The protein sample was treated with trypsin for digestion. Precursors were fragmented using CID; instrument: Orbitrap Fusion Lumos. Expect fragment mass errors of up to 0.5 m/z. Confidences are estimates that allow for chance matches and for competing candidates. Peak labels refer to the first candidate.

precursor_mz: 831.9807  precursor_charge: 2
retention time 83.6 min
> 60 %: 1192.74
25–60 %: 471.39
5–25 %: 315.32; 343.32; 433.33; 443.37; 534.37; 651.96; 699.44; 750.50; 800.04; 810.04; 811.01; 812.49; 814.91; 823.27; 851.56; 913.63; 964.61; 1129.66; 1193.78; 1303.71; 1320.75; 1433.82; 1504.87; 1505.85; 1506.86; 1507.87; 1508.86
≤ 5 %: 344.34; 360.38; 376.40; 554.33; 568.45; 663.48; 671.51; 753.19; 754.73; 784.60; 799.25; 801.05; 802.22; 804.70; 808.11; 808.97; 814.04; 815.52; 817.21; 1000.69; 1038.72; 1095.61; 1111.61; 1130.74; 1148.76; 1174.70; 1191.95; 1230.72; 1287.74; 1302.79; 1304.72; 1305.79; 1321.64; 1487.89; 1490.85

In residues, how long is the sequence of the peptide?
The peptide has 11 residues.

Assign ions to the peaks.
376.40 y1 +K[TMT6plex] | 433.33 y2 +G | 534.37 y3 +T | 663.48 y4 +E | 750.50 y5 +S | 851.56 y6 +T | 964.61 y7 +I | 1095.61 y8 +M | 1192.74 y9 +P | 1320.75 y10 +Q | 343.32 b1 +[TMT6plex]-L | 471.39 b2 +Q | 568.45 b3 +P | 699.44 b4 +M | 812.49 b5 +I | 913.63 b6 +T | 1000.69 b7 +S | 1129.66 b8 +E | 1230.72 b9 +T | 1287.74 b10 +G | 1174.70 y9-H2O | 1302.79 y10-H2O | 1303.71 y10-NH3 | 651.96 y10-H2O^2 | 1111.61 b8-H2O | 315.32 a1 | 443.37 a2 | 671.51 a4 | 784.60 a5 | 823.27 p-H2O^2 | 1130.74 b8 iso1 | 1193.78 y9 iso1 | 1304.72 y10-NH3 iso1 | 1321.64 y10 iso1

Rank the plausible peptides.
[TMT6plex]-LQPMITSETGK[TMT6plex] (confidence 0.99)

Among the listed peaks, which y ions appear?
y1, y2, y3, y4, y5, y6, y7, y8, y9 and y10.

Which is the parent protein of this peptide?
Serum response factor (SRF, P11831), residues 202 to 212.

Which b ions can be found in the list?
b1, b2, b3, b4, b5, b6, b7, b8, b9 and b10.

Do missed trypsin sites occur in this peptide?
No missed cleavages.